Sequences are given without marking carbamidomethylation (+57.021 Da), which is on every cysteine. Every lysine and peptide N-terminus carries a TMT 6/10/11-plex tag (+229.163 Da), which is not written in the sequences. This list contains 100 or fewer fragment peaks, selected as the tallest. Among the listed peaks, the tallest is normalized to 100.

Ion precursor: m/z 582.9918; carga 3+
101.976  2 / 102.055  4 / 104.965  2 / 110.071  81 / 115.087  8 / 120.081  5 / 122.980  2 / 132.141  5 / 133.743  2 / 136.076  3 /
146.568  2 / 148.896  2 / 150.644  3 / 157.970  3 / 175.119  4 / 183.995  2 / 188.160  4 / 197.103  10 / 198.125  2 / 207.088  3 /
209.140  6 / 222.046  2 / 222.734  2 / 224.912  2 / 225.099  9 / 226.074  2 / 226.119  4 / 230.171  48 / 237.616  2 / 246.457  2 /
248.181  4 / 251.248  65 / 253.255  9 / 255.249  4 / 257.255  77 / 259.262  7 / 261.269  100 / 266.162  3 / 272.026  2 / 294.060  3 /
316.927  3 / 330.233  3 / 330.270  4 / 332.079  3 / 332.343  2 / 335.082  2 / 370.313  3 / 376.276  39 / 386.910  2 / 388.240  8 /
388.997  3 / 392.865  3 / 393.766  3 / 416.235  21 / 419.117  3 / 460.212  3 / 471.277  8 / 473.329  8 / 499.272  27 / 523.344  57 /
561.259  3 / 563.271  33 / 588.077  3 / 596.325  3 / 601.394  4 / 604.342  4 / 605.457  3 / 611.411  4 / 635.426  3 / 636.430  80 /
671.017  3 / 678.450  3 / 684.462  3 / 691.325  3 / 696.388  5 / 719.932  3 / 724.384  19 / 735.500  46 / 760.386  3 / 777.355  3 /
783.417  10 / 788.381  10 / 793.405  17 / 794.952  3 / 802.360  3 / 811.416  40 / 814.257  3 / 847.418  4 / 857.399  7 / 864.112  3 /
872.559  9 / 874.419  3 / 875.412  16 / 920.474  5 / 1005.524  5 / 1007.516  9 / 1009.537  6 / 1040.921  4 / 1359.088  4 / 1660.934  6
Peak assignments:
| m/z | ion |
|---|---|
| 376.276 | y1 +K |
| 523.344 | y2 +F |
| 636.430 | y3 +I |
| 735.500 | y4 +V |
| 872.559 | y5 +H |
| 416.235 | b2 +GE |
| 563.271 | b3 +M(ox) |
| 788.381 | b5 +PQ |
| 875.412 | b6 +S |
| 499.272 | b3-64 |
| 596.325 | b4-64 |
| 724.384 | b5-64 |
| 811.416 | b6-64 |
| 857.399 | b6-18 |
| 388.240 | a2 |
| 760.386 | a5 |
| 847.418 | a6 |
| 102.055 | E immonium |
| 110.071 | H immonium |
| 120.081 | F immonium |
| 230.171 | intact tag |
Assignment: GEM(ox)PQSHVIFK [0.99]
Formula: C73[13C]8H129N17[15N]2O21S
Theoretical neutral mass: 1745.9540 Da
Cleavages seen: 8 of 10
Species: Mytilus galloprovincialis

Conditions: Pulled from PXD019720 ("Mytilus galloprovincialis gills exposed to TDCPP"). Sampled organism(s): Mytilus galloprovincialis. Conditions of this sample: run type: fraction series; material: gills; mixed conditions: control, solvent control (acetone) and TDCPP 10 µg/L at 7 and 28 days; extract: high pH reversed-phase peptide fraction; fraction: fraction 6. Proteolytic enzyme: trypsin. MS used: LTQ Orbitrap Elite.